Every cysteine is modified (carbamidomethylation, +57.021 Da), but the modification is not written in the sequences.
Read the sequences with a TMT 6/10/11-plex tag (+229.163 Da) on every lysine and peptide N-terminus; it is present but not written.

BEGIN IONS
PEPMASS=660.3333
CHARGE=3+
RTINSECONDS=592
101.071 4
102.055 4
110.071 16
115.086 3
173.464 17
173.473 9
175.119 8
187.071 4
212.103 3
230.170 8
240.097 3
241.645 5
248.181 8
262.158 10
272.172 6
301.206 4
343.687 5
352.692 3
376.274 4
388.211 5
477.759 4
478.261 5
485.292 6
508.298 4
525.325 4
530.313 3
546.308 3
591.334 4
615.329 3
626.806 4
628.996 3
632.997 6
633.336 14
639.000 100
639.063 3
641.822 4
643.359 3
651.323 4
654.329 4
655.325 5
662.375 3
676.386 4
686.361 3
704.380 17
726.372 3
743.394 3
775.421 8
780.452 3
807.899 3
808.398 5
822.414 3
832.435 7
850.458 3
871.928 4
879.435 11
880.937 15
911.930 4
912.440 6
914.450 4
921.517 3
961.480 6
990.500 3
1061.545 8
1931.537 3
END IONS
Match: AASSSAAGESSTAM(ox)PRPR
Match probability: 0.99
Modifications: oxidation on M14
Chemical formula: C76[13C]4H136N25[15N]O30S
Monoisotopic mass: 1977.9741 Da
Matched intensity: 51%
Bond coverage: 11 of 17
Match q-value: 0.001
Order not shown by the fragments: A2-S4, S10-T12, A13-M14, P15-R16
What each peak is: 102.055 imm(E); 175.119 y1; 230.170 whole tag; 272.172 y2; 301.206 b1; 508.298 y4-NH3; 525.325 y4; 546.308 b4; 615.329 b5-H2O; 633.336 b5; 639.000 precursor-CH4SO+++; 654.329 precursor-H2O+++; 655.325 y5-NH3; 676.386 a6; 686.361 b6-H2O; 704.380 b6; 726.372 y6-NH3; 743.394 y6; 775.421 b7; 780.452 y7-CH4SO; 832.435 b8; 914.450 y8-NH3; 961.480 b9

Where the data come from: The specimen is from Thermochaetoides thermophila. The proteins were cleaved with trypsin. The instrument in this experiment was Q Exactive Plus; ions were fragmented by HCD.